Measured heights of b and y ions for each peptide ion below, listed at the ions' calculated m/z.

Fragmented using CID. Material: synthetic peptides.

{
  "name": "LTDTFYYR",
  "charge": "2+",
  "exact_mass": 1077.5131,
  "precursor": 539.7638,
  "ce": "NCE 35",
  "mz": [175.119, 215.139, 330.166, 338.182, 431.214, 432.698, 483.222, 501.246, 578.282, 648.314, 741.345, 749.362, 864.389, 904.409, 965.436],
  "int": [0.02, 0.26, 0.07, 0.15, 0.17, 0.04, 0.23, 0.40, 0.14, 0.33, 0.06, 0.22, 1.00, 0.03, 0.16],
  "annotation": ["y1", "b2", "b3", "y2", "b4", "y6^2", "y7^2", "y3", "b5", "y4", "b6", "y5", "y6", "b7", "y7"]
}

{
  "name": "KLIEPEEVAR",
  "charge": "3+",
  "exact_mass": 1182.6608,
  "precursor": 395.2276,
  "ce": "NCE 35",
  "mz": [173.116, 175.119, 237.637, 242.186, 246.156, 291.186, 302.158, 345.224, 350.685, 355.270, 415.206, 420.229, 469.763, 471.748, 474.267, 484.313, 505.282, 528.290, 581.366, 603.310, 700.362, 710.408, 839.451],
  "int": [0.09, 0.16, 0.16, 0.11, 0.35, 0.07, 0.05, 0.59, 0.61, 0.94, 0.14, 0.69, 0.33, 0.07, 1.00, 0.85, 0.10, 0.11, 0.04, 0.09, 0.03, 0.17, 0.08],
  "annotation": ["y3^2", "y1", "y4^2", "b2", "y2", "b5^2", "y5^2", "y3", "y6^2", "b3", "y7^2", "b7^2", "b8^2", "y8^2", "y4", "b4", "b9^2", "y9^2", "b5", "y5", "y6", "b6", "b7"]
}

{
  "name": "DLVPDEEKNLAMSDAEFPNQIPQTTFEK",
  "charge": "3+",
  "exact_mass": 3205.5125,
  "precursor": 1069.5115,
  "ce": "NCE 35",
  "mz": [423.224, 524.271, 625.319, 651.838, 678.329, 725.372, 779.359, 789.894, 798.352, 814.877, 825.412, 850.430, 879.399, 882.926, 926.447, 952.933, 963.515, 1001.459, 1027.480, 1040.490, 1058.481, 1091.573, 1122.510, 1153.573, 1179.052, 1205.091, 1205.616, 1224.611, 1227.578, 1291.608, 1302.669, 1342.131, 1355.651, 1392.655, 1440.174, 1442.683, 1449.737, 1530.711, 1557.710, 1578.780, 1757.790, 1904.858],
  "int": [0.02, 0.02, 0.03, 0.11, 0.01, 0.18, 0.02, 0.05, 0.01, 0.02, 0.02, 1.00, 0.08, 0.01, 0.03, 0.16, 0.12, 0.03, 0.02, 0.01, 0.01, 0.03, 0.09, 0.03, 0.86, 0.01, 0.02, 0.05, 0.02, 0.04, 0.39, 0.02, 0.06, 0.05, 0.11, 0.02, 0.08, 0.03, 0.02, 0.04, 0.06, 0.07],
  "annotation": ["y3", "y4", "y5", "y11^2", "b12^2", "y12^2", "b14^2", "y13^2", "b7", "b15^2", "y14^2", "y7", "b16^2", "y15^2", "b8", "b17^2", "y8", "b18^2", "y18^2", "b9", "b19^2", "y9", "b20^2", "b10", "b21^2", "y21^2", "y10", "b11", "b22^2", "b23^2", "y11", "b24^2", "b12", "b25^2", "y25^2", "b13", "y12", "b27^2", "b14", "y13", "b16", "b17"]
}

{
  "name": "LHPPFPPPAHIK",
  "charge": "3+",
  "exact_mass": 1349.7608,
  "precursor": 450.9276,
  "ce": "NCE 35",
  "mz": [223.132, 234.650, 251.150, 283.176, 296.666, 331.703, 345.192, 348.203, 380.229, 393.719, 442.245, 445.256, 550.816, 565.346, 592.324, 662.398, 689.377, 759.451],
  "int": [0.02, 0.04, 0.17, 0.09, 0.02, 0.13, 0.44, 0.01, 1.00, 0.42, 0.08, 0.06, 0.72, 0.26, 0.51, 0.46, 0.04, 0.06],
  "annotation": ["b4^2", "y4^2", "b2", "y5^2", "b5^2", "y6^2", "b6^2", "b3", "y7^2", "b7^2", "b8^2", "b4", "y10^2", "y5", "b5", "y6", "b6", "y7"]
}

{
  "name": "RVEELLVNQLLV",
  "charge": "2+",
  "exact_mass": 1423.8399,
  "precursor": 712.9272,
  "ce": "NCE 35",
  "mz": [231.170, 385.219, 472.313, 514.262, 541.304, 586.356, 597.846, 627.346, 654.388, 685.424, 740.430, 798.508, 839.499, 911.592, 953.541, 1040.635, 1081.600, 1194.684],
  "int": [0.02, 0.01, 0.02, 0.02, 0.10, 0.10, 0.77, 0.06, 1.00, 0.07, 0.08, 0.04, 0.22, 0.02, 0.04, 0.02, 0.06, 0.12],
  "annotation": ["y2", "b3", "y4", "b4", "b9^2", "y5", "b10^2", "b5", "b11^2", "y6", "b6", "y7", "b7", "y8", "b8", "y9", "b9", "b10"]
}

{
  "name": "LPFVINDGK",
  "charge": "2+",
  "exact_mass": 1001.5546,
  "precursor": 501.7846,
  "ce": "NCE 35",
  "mz": [204.134, 211.144, 217.106, 319.161, 358.213, 396.716, 433.204, 445.243, 457.281, 546.288, 570.365, 645.357, 684.408, 792.425, 799.435, 889.478],
  "int": [0.07, 0.06, 0.01, 0.02, 0.05, 0.10, 0.06, 1.00, 0.09, 0.24, 0.03, 0.15, 0.02, 0.34, 0.12, 0.08],
  "annotation": ["y2", "b2", "y4^2", "y3", "b3", "y7^2", "y4", "y8^2", "b4", "y5", "b5", "y6", "b6", "y7", "b7", "y8"]
}

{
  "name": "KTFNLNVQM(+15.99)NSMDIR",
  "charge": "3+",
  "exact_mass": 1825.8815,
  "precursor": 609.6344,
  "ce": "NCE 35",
  "mz": [175.119, 230.150, 246.134, 288.203, 302.676, 311.155, 359.698, 368.176, 377.218, 403.230, 409.232, 441.694, 473.261, 491.261, 505.723, 534.270, 546.779, 555.258, 604.345, 621.302, 647.316, 668.821, 712.837, 718.388, 725.842, 735.345, 770.350, 799.377, 817.457, 826.892, 849.901, 882.381, 945.515, 1010.439, 1092.551, 1109.508],
  "int": [0.06, 0.03, 0.01, 1.00, 0.03, 0.01, 0.14, 0.04, 0.06, 0.30, 0.30, 0.25, 0.20, 0.13, 0.72, 0.59, 0.56, 0.53, 0.05, 0.47, 0.62, 0.18, 0.13, 0.66, 0.11, 0.78, 0.97, 0.14, 0.70, 0.20, 0.06, 0.70, 0.29, 0.18, 0.06, 0.01],
  "annotation": ["y1", "b2", "b4^2", "y2", "b5^2", "y5^2", "b6^2", "y6^2", "b3", "y3", "b7^2", "y7^2", "b8^2", "b4", "y8^2", "y4", "b9^2", "y9^2", "b5", "y5", "b11^2", "y11^2", "b12^2", "b6", "y12^2", "y6", "b13^2", "y13^2", "b7", "b14^2", "y14^2", "y7", "b8", "y8", "b9", "y9"]
}

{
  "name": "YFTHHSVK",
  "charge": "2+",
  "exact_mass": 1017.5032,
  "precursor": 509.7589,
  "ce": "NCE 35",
  "mz": [147.113, 246.181, 304.169, 311.139, 333.213, 354.693, 387.172, 412.187, 428.227, 436.706, 470.272, 549.246, 607.331, 686.305, 708.379, 773.337, 855.447, 872.405],
  "int": [0.04, 0.04, 0.02, 0.22, 0.15, 0.30, 0.02, 0.09, 0.36, 0.07, 0.26, 0.10, 0.26, 0.14, 1.00, 0.14, 0.16, 0.38],
  "annotation": ["y1", "y2", "y5^2", "b2", "y3", "y6^2", "b6^2", "b3", "y7^2", "b7^2", "y4", "b4", "y5", "b5", "y6", "b6", "y7", "b7"]
}

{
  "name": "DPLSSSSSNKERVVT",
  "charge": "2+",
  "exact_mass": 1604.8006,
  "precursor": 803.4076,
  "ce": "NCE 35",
  "mz": [326.171, 413.203, 474.303, 587.267, 597.310, 603.346, 640.826, 644.810, 674.299, 694.344, 697.368, 731.441, 743.878, 745.894, 761.331, 845.484, 932.516, 1019.548, 1106.580, 1132.512, 1193.612, 1280.644],
  "int": [0.03, 0.02, 0.03, 0.07, 0.02, 0.04, 0.07, 0.10, 0.01, 0.14, 0.06, 0.05, 0.42, 1.00, 0.01, 0.02, 0.02, 0.03, 0.04, 0.02, 0.04, 0.05],
  "annotation": ["b3", "b4", "y4", "b6", "y11^2", "y5", "y12^2", "b12^2", "b7", "b13^2", "y13^2", "y6", "b14^2", "y14^2", "b8", "y7", "y8", "y9", "y10", "b11", "y11", "y12"]
}

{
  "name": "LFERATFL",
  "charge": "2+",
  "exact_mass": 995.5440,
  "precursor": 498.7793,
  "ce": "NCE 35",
  "mz": [261.160, 279.170, 359.698, 368.703, 380.218, 390.202, 433.232, 442.237, 451.255, 546.303, 607.356, 617.341, 718.388, 736.399, 865.457, 883.467],
  "int": [0.31, 0.59, 0.04, 0.06, 0.05, 0.04, 0.62, 0.25, 0.04, 0.11, 0.13, 0.16, 0.92, 1.00, 0.76, 0.13],
  "annotation": ["b2", "y2", "b6^2", "y6^2", "y3", "b3", "b7^2", "y7^2", "y4", "b4", "y5", "b5", "b6", "y6", "b7", "y7"]
}

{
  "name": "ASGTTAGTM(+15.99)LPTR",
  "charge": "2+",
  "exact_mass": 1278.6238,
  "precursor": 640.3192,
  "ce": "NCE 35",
  "mz": [276.167, 317.146, 373.219, 418.193, 482.250, 486.303, 489.230, 532.774, 546.252, 561.285, 604.801, 633.339, 734.387, 791.408, 794.335, 862.445, 907.419, 963.493, 1105.519, 1121.562],
  "int": [0.01, 0.06, 0.42, 0.05, 0.02, 0.23, 0.15, 0.03, 0.03, 0.10, 0.04, 0.14, 0.18, 1.00, 0.08, 0.43, 0.19, 0.27, 0.03, 0.01],
  "annotation": ["y2", "b4", "y3", "b5", "y9^2", "y4", "b6", "y10^2", "b7", "y11^2", "y12^2", "y5", "y6", "y7", "b9", "y8", "b10", "y9", "b12", "y11"]
}

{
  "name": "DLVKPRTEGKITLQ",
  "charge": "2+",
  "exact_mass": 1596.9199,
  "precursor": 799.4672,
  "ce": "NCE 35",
  "mz": [229.118, 260.160, 328.187, 361.208, 456.282, 474.292, 523.304, 553.334, 562.825, 571.830, 602.387, 619.367, 635.878, 659.409, 669.891, 685.412, 709.436, 726.433, 741.954, 810.483, 939.526, 996.547, 1124.642, 1142.653, 1237.726, 1270.748, 1338.774, 1451.858],
  "int": [0.02, 0.02, 0.03, 0.02, 0.02, 0.02, 0.02, 0.02, 0.14, 0.02, 0.02, 0.10, 0.11, 0.07, 0.20, 0.06, 0.02, 1.00, 0.36, 0.01, 0.10, 0.22, 0.21, 0.29, 0.14, 0.05, 0.01, 0.02],
  "annotation": ["b2", "y2", "b3", "y3", "b4", "y4", "y9^2", "b5", "b10^2", "y10^2", "y5", "b11^2", "y11^2", "y6", "b12^2", "y12^2", "b6", "b13^2", "y13^2", "b7", "b8", "b9", "b10", "y10", "b11", "y11", "b12", "b13"]
}

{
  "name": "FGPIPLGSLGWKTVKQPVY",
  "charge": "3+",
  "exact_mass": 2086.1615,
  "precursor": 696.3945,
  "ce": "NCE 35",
  "mz": [302.150, 415.234, 731.906, 733.424, 788.448, 836.975, 893.517, 942.043, 953.551, 970.554],
  "int": [0.03, 0.08, 0.05, 0.02, 0.03, 1.00, 0.05, 0.17, 0.07, 0.07],
  "annotation": ["b3", "b4", "y13^2", "y6", "y14^2", "y15^2", "y16^2", "y17^2", "b18^2", "y18^2"]
}

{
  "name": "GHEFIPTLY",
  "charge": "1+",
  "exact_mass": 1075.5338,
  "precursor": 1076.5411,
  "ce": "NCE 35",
  "mz": [324.130, 396.213, 471.199, 493.266, 584.283, 606.350, 681.336, 753.418, 782.383, 882.461, 895.467],
  "int": [0.04, 0.03, 0.20, 0.16, 1.00, 0.05, 0.02, 0.01, 0.11, 0.01, 0.83],
  "annotation": ["b3", "y3", "b4", "y4", "b5", "y5", "b6", "y6", "b7", "y7", "b8"]
}